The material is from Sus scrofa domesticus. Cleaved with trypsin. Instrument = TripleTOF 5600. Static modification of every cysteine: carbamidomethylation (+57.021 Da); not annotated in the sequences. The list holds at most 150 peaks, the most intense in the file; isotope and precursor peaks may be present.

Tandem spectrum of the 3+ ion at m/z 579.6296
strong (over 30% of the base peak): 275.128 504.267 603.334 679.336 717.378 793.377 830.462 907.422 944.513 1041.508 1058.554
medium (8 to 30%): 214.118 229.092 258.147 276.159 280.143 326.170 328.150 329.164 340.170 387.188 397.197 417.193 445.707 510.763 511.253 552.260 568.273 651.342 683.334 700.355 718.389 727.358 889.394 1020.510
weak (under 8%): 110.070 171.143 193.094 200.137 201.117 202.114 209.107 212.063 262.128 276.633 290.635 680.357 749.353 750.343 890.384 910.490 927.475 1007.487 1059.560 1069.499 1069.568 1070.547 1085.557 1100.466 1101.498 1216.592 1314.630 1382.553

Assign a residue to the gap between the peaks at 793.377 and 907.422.
For a gap of 114.045, the match is asparagine (N), with residue mass 114.043.

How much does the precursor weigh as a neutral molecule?
1735.867 Da, which is the difference m/z − 1.00728 multiplied by 3.

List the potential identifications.
HHAAYVNNLNVVEEK
Chance of being right: 0.99

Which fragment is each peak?
276.159 [y2], 504.267 [y4], 603.334 [y5], 717.378 [y6], 830.462 [y7], 944.513 [y8], 1058.554 [y9], 275.128 [b2], 417.193 [b4], 209.107 [b4^2], 290.635 [b5^2], 679.336 [b6], 340.170 [b6^2], 793.377 [b7], 397.197 [b7^2], 907.422 [b8], 1020.510 [b9], 510.763 [b9^2], 258.147 [y2-H2O], 387.188 [y3-H2O], 700.355 [y6-NH3], 927.475 [y8-NH3], 1041.508 [y9-NH3], 328.150 [b3-H2O], 889.394 [b8-H2O], 890.384 [b8-NH3], 445.707 [b8-NH3^2], 1216.592 [b11-NH3], 651.342 [a6], 214.118 [int(VN)], 280.143 [int(HAA)], 110.070 [imm. H], 1059.560 [y9+i]

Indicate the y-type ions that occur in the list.
y2, y4, y5, y6, y7, y8 and y9.

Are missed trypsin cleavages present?
None present.